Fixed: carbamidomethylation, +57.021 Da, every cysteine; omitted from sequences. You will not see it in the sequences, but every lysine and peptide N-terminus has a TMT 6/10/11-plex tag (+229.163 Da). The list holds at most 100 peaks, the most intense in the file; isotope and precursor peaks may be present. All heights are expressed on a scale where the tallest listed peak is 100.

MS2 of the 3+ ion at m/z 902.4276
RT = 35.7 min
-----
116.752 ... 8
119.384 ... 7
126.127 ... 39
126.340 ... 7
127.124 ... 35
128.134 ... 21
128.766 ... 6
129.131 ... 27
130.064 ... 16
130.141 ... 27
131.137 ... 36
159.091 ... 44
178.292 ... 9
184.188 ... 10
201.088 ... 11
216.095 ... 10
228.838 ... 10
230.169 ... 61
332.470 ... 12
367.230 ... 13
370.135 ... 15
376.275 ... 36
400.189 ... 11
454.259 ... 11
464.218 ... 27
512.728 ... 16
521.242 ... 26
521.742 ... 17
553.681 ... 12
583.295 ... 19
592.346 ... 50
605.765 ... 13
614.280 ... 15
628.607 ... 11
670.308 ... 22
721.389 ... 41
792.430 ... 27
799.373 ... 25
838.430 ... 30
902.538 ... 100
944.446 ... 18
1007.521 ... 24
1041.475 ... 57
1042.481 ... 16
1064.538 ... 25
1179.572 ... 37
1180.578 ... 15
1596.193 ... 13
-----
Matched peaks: 376.275 y1 +K, 592.346 y3 +SE, 721.389 y4 +E, 792.430 y5 +A, 1007.521 y7 +SQ, 1064.538 y8 +G, 1179.572 y9 +D, 367.230 b1 +H, 454.259 b2 +S, 583.295 b3 +E, 799.373 b5 +SE, 400.189 b5++, 464.218 b6++ +Q, 1041.475 b7 +N, 521.242 b7++, 614.280 b8++ +W, 512.728 b7-NH3++, 605.765 b8-NH3++, 201.088 internal EA, 216.095 internal SQ, 159.091 Imm-W, 230.169 whole tag, 126.127 reporter, 127.124 reporter, 128.134 reporter, 129.131 reporter, 130.141 reporter, 131.137 reporter, 521.742 b7++ M+1, 1042.481 b7 M+1, 1180.578 y9 M+1
Putative peptide: HSESEQNWEAVDGSQAESEK - high, 99%
Modified residues: only the fixed ones; Formula: C107[13C]8H175N29[15N]2O44; Calculated monoisotopic mass: 2704.2618 Da; Intensity explained: 73%; Cleavages seen: 14 of 19; Taxon: Mus musculus; Precursor neutral mass: 2704.261 Da

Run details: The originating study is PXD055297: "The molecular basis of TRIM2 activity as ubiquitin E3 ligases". The study's record names Homo sapiens and Mus musculus. Sample conditions: method: TMT isobaric labelling, high pH reversed-phase fractionation, nanoLC-MS/MS DDA; fraction: fraction 3. The enzyme used for digestion was trypsin. The data were collected using HCD fragmentation.